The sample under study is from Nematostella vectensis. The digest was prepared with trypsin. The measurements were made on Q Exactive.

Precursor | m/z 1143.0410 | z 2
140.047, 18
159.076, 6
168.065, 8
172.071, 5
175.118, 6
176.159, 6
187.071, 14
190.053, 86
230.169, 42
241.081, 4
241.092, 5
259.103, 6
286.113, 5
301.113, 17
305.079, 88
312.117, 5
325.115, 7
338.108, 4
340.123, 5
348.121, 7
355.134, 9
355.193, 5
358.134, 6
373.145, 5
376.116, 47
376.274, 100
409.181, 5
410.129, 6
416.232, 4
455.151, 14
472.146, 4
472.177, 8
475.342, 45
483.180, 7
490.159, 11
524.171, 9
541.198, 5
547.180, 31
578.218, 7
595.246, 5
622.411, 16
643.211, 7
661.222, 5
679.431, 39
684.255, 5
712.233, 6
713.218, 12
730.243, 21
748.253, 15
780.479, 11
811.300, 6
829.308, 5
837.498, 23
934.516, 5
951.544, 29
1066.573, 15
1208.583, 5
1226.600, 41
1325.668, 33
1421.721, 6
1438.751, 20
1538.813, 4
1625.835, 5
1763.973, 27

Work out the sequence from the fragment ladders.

The precursor has m/z 1143.0410 and charge 2+, which gives a neutral mass of 2284.067 Da.

y series, read from the C-terminus, starting from water plus a proton (19.018):
y1 376.274: +357.256 = K(+229.16)
y2 475.342: +99.068 = V
y3 622.411: +147.069 = F
y4 679.431: +57.020 = G
y5 780.479: +101.048 = T
y6 837.498: +57.019 = G
y7 951.544: +114.046 = N
y8 1066.573: +115.029 = D
y9 1226.600: +160.027 = C(+57.02)
y10 1325.668: +99.068 = V
y11 1438.751: +113.083 = L/I
Intact peptide (MH+) less the final y ion: 846.32 = a gap (residues unknown)

From the N-terminus, the b series, with one proton (1.007) as its origin:
b1 190.053: +189.046 = M(+15.99) with the terminal +42.01
b2 305.079: +115.026 = D
b3 376.116: +71.037 = A
b4 490.159: +114.043 = N
b5 547.180: +57.021 = G
b6 661.222: +114.042 = N
b7 748.253: +87.031 = S

The complement of y 1438.751 lies 99.08 from b 748.253: V

This spectrum was matched to [+42.0106]-M[+15.9949]DANGNSVIVC[+57.0215]DNGTGFVK[+229.1629], which has a computed mass of 2284.067 Da. The ladders do not distinguish L from I.

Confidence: almost certain, 99%
Explained peaks:
ion	m/z
y1	376.274
b2	305.079
b1	190.053
b3	376.116
y2	475.342
intact tag	230.169
y9	1226.600
y4	679.431
y10	1325.668
b5	547.180
y7	951.544
y6	837.498
b7-H2O	730.243
y11	1438.751
int DAN	301.113
y3	622.411
y8	1066.573
b7	748.253
int DA	187.071
b4	490.159
y5	780.479
b5-CH4SO	483.180
b6-H2O	643.211
a3	348.121
int GNS	259.103
int DANG	358.134
int GT	159.076
y11-NH3	1421.721
y7-NH3	934.516
int NGN	286.113
int NG	172.071
b6	661.222
b8-H2O	829.308
y9-H2O	1208.583
b3-CH4SO	312.117
int NGNS	373.145
int GNS-H2O	241.092
b7-CH4SO	684.255
b4-H2O	472.146
b2-CH4SO	241.081